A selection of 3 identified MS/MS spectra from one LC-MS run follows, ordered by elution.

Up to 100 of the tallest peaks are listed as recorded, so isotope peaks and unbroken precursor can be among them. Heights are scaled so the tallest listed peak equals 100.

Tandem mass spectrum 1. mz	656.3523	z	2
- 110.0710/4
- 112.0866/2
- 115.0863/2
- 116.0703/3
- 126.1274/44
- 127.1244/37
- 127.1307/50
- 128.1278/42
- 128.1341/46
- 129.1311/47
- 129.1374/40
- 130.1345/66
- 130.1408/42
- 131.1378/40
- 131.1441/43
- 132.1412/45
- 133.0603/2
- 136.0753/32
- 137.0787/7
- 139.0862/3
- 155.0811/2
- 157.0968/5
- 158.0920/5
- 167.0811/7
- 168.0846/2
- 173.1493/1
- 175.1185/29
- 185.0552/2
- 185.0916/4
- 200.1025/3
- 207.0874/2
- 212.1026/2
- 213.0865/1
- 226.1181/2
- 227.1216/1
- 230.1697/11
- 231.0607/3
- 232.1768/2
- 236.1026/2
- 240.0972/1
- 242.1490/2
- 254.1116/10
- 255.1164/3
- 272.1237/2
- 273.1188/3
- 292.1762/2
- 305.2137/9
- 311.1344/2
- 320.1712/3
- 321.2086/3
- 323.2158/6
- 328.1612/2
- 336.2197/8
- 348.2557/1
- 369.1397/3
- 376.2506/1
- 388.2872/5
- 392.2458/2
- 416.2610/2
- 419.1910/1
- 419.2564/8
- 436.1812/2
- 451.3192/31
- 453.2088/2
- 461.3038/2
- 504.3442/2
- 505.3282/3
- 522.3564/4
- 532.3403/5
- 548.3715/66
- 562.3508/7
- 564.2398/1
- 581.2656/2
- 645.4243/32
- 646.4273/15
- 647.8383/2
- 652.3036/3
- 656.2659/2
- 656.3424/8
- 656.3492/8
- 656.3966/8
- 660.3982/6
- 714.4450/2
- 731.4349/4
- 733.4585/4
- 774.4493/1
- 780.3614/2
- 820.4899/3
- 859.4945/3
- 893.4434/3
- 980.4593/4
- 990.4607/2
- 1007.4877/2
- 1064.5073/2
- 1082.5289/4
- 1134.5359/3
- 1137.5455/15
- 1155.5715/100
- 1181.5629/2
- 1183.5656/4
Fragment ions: y1 (175.1185), y3 (453.2088), y4 (581.2656), y5 (652.3036), y6 (780.3614), y7 (893.4434), b1 (419.2564), b2 (532.3403), b3 (660.3982), b4 (731.4349), b5 (859.4945), y1-17 (158.0920), y2-17 (273.1188), y3-17 (436.1812), y4-17 (564.2398), a2 (504.3442), p-17(2+) (647.8383), p(2+) (656.3492), internal QAQ (328.1612), Imm-R-17 (112.0866), Imm-Y (136.0753), whole tag (305.2137), reporter ion (126.1274), reporter ion (127.1244), reporter ion (127.1307), reporter ion (128.1278), reporter ion (128.1341), reporter ion (129.1311), reporter ion (129.1374), reporter ion (130.1345), reporter ion (130.1408), reporter ion (131.1378), reporter ion (131.1441), reporter ion (132.1412), Imm-Y isotope (137.0787)
Hits: {"(+304.21)-NLQAQYDR": "99%"}
Theoretical neutral mass: 1310.6904 Da

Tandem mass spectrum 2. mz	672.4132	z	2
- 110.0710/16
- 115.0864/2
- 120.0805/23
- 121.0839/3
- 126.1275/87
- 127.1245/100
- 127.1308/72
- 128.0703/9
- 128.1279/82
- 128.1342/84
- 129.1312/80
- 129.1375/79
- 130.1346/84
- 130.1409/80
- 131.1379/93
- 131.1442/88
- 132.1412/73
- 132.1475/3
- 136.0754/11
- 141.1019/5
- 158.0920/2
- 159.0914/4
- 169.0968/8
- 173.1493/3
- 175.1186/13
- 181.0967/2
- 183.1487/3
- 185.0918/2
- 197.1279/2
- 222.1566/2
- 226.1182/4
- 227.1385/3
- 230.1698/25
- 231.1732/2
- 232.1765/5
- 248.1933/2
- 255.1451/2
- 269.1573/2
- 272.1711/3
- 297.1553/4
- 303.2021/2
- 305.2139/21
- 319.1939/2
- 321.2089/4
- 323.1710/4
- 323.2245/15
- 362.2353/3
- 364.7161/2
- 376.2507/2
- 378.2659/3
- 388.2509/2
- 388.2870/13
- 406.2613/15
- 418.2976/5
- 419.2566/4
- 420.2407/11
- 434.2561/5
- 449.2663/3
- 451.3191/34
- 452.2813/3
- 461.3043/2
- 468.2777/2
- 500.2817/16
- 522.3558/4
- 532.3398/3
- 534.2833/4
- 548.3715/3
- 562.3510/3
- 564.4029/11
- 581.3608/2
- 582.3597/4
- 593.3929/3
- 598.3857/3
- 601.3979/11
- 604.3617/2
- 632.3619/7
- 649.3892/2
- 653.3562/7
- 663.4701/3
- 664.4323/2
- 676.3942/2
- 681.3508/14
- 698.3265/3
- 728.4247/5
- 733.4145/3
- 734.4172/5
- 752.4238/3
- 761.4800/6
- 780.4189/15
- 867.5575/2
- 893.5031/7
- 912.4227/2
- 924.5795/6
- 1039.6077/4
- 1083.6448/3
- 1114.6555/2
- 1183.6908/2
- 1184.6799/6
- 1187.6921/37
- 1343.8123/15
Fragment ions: y1 (451.3191), y2 (564.4029), y3 (663.4701), y5 (867.5575), y6 (924.5795), b1 (420.2407), b3 (534.2833), b4 (681.3508), b5 (780.4189), b6 (893.5031), a2 (449.2663), a4 (653.3562), a5 (752.4238), p (1343.8123), Imm-F (120.0805), whole tag (305.2139), reporter ion (126.1275), reporter ion (127.1245), reporter ion (127.1308), reporter ion (128.1279), reporter ion (128.1342), reporter ion (129.1312), reporter ion (129.1375), reporter ion (130.1346), reporter ion (130.1409), reporter ion (131.1379), reporter ion (131.1442), reporter ion (132.1412), reporter ion (132.1475), Imm-F isotope (121.0839)
Hits: {"(+304.21)-DGGFVLK(+304.21)": "98%"}
Theoretical neutral mass: 1342.8106 Da

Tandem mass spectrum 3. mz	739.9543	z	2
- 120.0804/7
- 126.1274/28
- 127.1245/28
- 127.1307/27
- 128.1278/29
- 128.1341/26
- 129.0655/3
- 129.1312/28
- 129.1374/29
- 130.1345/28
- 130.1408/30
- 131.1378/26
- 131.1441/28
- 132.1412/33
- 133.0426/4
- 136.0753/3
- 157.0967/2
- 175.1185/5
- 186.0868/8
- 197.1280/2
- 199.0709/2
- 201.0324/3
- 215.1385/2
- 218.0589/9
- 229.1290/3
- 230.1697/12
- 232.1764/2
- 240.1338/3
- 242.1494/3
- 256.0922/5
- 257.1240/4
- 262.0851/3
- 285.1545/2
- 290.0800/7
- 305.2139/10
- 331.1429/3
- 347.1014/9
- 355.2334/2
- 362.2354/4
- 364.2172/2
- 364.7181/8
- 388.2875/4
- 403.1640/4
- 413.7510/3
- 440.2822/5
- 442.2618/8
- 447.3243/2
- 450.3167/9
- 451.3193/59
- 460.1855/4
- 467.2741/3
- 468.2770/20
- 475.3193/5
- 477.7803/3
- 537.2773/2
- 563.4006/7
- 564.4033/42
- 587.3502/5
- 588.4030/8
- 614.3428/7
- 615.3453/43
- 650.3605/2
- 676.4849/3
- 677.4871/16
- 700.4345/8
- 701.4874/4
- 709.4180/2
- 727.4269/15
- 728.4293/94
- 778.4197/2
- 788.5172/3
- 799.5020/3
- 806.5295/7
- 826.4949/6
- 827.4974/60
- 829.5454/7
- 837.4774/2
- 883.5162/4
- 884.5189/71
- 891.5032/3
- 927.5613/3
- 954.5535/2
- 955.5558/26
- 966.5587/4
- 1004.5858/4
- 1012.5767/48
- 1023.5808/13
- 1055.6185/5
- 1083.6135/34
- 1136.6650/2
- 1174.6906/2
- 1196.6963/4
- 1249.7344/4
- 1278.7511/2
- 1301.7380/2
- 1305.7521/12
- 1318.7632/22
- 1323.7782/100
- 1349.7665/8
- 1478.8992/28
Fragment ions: y1 (175.1185), y5 (537.2773), y6 (650.3605), y7 (778.4197), y8 (891.5032), y9 (1004.5858), b1 (362.2354), b2 (475.3193), b3 (588.4030), b4 (701.4874), b5 (829.5454), a2 (447.3243), p (1478.8992), Imm-F (120.0804), whole tag (305.2139), reporter ion (126.1274), reporter ion (127.1245), reporter ion (127.1307), reporter ion (128.1278), reporter ion (128.1341), reporter ion (129.1312), reporter ion (129.1374), reporter ion (130.1345), reporter ion (130.1408), reporter ion (131.1378), reporter ion (131.1441), reporter ion (132.1412)
Hits: {"(+304.21)-GILLQLFGGTR": "90%"}
Theoretical neutral mass: 1477.8941 Da
Probably mixed in: (+304.21)-YFLVGAGAIGC(+57.02)ELLK(+304.21) (3+, m/z 740.43): y1 (451.3193), y2 (564.4033), b2 (615.3453), y3 (677.4871), b3 (728.4293), y4 (806.5295), b4 (827.4974), b5 (884.5189), b6 (955.5558), y5 (966.5587), b7 (1012.5767), y6 (1023.5808), b8 (1083.6135), y7 (1136.6650), b9 (1196.6963)

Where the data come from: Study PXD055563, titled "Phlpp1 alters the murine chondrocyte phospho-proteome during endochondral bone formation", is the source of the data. Sample species: Mus musculus. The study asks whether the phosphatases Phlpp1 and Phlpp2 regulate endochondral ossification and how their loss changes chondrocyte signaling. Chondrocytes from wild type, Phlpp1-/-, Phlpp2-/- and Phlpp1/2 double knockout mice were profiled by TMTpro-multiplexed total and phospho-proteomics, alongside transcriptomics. Cell lysis in SDS/TEAB, S-trap trypsin digestion, TMTpro labelling, basic pH fractionation into 12 concatenated fractions; part analysed as total proteome, rest Fe-NTA phosphopeptide enriched; nanoLC C18 120 min gradient, Orbitrap Eclipse DDA. Conditions of this sample: material: chondrocytes; extract: total protein (unenriched); fraction: 10. The proteins underwent trypsin digestion.